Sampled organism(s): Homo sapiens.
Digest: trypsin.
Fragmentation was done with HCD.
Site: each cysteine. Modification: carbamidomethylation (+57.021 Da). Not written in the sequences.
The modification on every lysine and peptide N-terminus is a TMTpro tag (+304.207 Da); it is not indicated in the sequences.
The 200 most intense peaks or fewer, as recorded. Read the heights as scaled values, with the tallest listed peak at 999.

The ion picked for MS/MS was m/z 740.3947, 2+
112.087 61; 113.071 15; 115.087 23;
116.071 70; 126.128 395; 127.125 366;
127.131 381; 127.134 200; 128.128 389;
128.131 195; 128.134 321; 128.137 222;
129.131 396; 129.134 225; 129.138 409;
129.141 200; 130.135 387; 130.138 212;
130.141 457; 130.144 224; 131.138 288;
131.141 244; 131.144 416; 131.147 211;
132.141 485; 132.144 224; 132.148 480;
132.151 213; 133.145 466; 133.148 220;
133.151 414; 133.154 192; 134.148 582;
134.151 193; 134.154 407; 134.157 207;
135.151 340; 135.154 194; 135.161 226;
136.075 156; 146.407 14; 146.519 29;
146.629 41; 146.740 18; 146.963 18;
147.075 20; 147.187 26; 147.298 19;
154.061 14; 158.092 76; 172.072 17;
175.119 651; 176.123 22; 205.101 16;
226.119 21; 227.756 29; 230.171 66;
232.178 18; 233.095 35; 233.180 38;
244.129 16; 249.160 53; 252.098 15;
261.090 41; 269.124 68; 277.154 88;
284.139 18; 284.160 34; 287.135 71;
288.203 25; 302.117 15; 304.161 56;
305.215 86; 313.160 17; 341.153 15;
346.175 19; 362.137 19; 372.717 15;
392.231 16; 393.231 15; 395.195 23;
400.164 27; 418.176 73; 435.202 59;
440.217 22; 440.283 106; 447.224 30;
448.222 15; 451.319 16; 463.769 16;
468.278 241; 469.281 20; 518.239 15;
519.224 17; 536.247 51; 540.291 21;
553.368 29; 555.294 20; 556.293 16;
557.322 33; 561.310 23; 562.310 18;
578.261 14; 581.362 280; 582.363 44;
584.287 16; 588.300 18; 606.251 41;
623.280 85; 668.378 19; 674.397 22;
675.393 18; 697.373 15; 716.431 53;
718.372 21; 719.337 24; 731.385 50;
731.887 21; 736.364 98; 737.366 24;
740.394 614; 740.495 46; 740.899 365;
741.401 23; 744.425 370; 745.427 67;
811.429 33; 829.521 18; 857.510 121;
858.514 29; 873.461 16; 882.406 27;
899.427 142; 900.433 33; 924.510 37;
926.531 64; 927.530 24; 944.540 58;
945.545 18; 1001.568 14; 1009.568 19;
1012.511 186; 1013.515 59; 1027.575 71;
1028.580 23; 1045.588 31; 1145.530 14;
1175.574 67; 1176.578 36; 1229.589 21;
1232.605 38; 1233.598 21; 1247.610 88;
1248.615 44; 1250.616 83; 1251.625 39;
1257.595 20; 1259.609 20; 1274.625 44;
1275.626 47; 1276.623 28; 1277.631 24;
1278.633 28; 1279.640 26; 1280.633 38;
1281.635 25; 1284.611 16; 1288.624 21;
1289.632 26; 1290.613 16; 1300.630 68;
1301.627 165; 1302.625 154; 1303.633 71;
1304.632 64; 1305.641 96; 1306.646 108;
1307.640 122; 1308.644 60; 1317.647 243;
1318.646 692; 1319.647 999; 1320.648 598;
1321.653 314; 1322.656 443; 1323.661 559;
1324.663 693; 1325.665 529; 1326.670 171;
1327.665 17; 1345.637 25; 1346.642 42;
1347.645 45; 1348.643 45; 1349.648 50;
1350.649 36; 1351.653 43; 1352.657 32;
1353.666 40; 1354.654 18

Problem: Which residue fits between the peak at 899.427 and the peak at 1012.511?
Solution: A difference of 113.084 is observed; it matches leucine or isoleucine (L/I), residue mass 113.084.

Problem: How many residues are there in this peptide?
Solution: It contains 9 residues.

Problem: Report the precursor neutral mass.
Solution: It comes to 1478.775 Da, via (m/z − 1.00728) × 2.

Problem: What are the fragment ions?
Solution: y1 +R at 175.119, y2 +E at 304.161, y3 +M at 435.202, y4 +T at 536.247, y5 +S at 623.280, y6 +L at 736.364, y7 +Y at 899.427, y8 +L at 1012.511, b1 +Y at 468.278, b2 +L at 581.362, b3 +Y at 744.425, b4 +L at 857.510, b5 +S at 944.540, b6 +T at 1045.588, y1-NH3 at 158.092, y2-NH3 at 287.135, y3-NH3 at 418.176, y4-H2O at 518.239, y4-NH3 at 519.224, y5-NH3 at 606.251, y6-NH3 at 719.337, y7-NH3 at 882.406, b5-H2O at 926.531, b6-H2O at 1027.575, a1 at 440.283, a2 at 553.368, a3 at 716.431, parent-H2O 2+ at 731.385, parent 2+ at 740.394, int(TME) at 362.137, Imm-R-NH3 at 112.087, Imm-Y at 136.075, tag ion at 305.215, tag reporter at 126.128, tag reporter at 127.125, tag reporter at 127.131, tag reporter at 127.134, tag reporter at 128.128, tag reporter at 128.131, tag reporter at 128.134, tag reporter at 128.137, tag reporter at 129.131, tag reporter at 129.134, tag reporter at 129.138, tag reporter at 129.141, tag reporter at 130.135, tag reporter at 130.138, tag reporter at 130.141, tag reporter at 130.144, tag reporter at 131.138, tag reporter at 131.141, tag reporter at 131.144, tag reporter at 131.147, tag reporter at 132.141, tag reporter at 132.144, tag reporter at 132.148, tag reporter at 132.151, tag reporter at 133.145, tag reporter at 133.148, tag reporter at 133.151, tag reporter at 133.154, tag reporter at 134.148, tag reporter at 134.151, tag reporter at 134.154, tag reporter at 134.157, tag reporter at 135.151, tag reporter at 135.154, tag reporter at 135.161, y1 isotope at 176.123, b1 isotope at 469.281, b2 isotope at 582.363, parent-H2O 2+ isotope at 731.887, y6 isotope at 737.366, parent 2+ isotope at 740.899, parent 2+ 2nd isotope at 741.401, b3 isotope at 745.427, b4 isotope at 858.514, y7 isotope at 900.433, b5-H2O isotope at 927.530, b5 isotope at 945.545, y8 isotope at 1013.515, b6-H2O isotope at 1028.580

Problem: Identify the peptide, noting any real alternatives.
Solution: YLYLSTMER
Posterior probability: 99%

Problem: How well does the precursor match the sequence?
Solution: theoretical_mz=740.3955; error=-1.0 ppm.

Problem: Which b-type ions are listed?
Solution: b1, b2, b3, b4, b5 and b6.

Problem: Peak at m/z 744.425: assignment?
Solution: At m/z 744.425: b3, corresponding to the first 3 residues (YLY), charge 1+.

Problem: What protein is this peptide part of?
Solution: Cleavage and polyadenylation specificity factor subunit 1 (CPSF1, Q10570), residues 1407 to 1415.